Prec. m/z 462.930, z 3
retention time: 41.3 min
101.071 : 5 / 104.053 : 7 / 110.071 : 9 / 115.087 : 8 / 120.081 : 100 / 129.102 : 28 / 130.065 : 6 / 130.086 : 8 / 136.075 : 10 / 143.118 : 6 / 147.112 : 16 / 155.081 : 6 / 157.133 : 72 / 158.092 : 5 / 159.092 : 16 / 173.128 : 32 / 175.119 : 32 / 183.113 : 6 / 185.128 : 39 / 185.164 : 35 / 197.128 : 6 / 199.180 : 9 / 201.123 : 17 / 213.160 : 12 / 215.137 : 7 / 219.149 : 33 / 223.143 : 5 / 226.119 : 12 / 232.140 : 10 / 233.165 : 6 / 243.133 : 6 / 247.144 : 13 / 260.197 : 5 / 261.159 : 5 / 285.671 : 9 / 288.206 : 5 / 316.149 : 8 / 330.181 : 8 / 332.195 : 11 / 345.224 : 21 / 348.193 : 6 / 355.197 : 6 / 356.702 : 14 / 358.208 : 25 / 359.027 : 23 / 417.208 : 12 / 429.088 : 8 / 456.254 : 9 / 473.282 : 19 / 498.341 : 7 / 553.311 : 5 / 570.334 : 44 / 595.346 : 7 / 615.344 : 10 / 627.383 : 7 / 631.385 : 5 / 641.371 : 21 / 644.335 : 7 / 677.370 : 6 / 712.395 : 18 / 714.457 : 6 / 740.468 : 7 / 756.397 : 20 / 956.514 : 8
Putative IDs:
#1 ALFVTVDAPQLGR	0.99
Elemental formula: C63H103N17O18; Matched intensity: 61%; Bonds covered: 10 of 12; Residues the ladder does not order: A1-L2, T5-V6
Fragment assignments: 120.081 [imm F], 157.133 [a2], 570.334 [y5], 185.128 [b2], 219.149 [internal-FV-CO], 173.128 [internal-VT-CO], 175.119 [y1], 641.371 [y6], 345.224 [y3], 756.397 [y7], 473.282 [y4], 201.123 [internal-VT], 247.144 [internal-FV], 226.119 [internal-PQ], 332.195 [b3], 232.140 [y2], 456.254 [y4-NH3], 285.671 [y5²⁺], 956.514 [y9], 316.149 [internal-TVD], 330.181 [internal-FVT-H2O], 348.193 [internal-FVT], 183.113 [internal-VT-H2O], 233.165 [internal-LF-CO], 101.071 [imm Q], 261.159 [internal-LF], 158.092 [y1-NH3], 631.385 [b6], 553.311 [y5-NH3]

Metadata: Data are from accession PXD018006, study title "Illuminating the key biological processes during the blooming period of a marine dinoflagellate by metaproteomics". The sample was taken from Prorocentrum donghaiense. Recorded for this sample: material: cells (field phytoplankton); setting: coastal sea, dinoflagellate bloom area; extract: tryptic peptides, high-pH reversed-phase fraction. Proteins were cut into peptides with trypsin. Mass spectrometer Q Exactive HF, fragmentation HCD.